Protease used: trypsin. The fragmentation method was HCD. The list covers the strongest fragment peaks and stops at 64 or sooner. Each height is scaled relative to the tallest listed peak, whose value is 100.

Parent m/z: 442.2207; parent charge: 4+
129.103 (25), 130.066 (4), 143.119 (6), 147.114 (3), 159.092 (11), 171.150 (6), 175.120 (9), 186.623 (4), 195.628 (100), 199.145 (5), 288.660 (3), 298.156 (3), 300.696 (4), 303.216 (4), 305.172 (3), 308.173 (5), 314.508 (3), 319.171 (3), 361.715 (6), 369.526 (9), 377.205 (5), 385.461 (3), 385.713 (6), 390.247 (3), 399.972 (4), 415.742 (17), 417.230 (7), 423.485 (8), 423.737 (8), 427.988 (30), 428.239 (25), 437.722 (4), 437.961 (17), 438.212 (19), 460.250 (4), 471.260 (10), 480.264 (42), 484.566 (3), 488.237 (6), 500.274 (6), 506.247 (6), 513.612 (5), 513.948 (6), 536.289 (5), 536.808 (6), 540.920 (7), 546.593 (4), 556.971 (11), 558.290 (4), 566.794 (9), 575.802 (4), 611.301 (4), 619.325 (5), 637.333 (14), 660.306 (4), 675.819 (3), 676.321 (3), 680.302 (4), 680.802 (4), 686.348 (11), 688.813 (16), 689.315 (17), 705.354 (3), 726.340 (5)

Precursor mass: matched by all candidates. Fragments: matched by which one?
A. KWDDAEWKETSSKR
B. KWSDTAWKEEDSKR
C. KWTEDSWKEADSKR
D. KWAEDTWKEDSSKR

Option C. Matched b and y ions stand at 9 for A, 10 for B, 15 for C and 8 for D.

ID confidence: 99%
Peak assignments: 175.12 y_1 +R, 303.22 y_2 +K, 390.25 y_3 +S, 195.63 y_3++, 288.66 y_5++ +AD, 705.35 y_6 +E, 417.23 y_7++ +K, 369.53 y_9+++ +SW, 611.30 y_10++ +D, 675.82 y_11++ +E, 726.34 y_12++ +T, 484.57 y_12+++, 546.59 y_13+++ +W, 660.31 b_5, 688.81 b_11++, 186.62 y_3-H2O++, 298.16 b_2-NH3, 680.30 b_11-NH3++, 437.72 p-H2O++++, 437.96 p-NH3++++, 159.09 imm(W), 438.21 p-NH3++++ 13C, 676.32 y_11++ 13C, 680.80 b_11-NH3++ 13C, 689.32 b_11++ 13C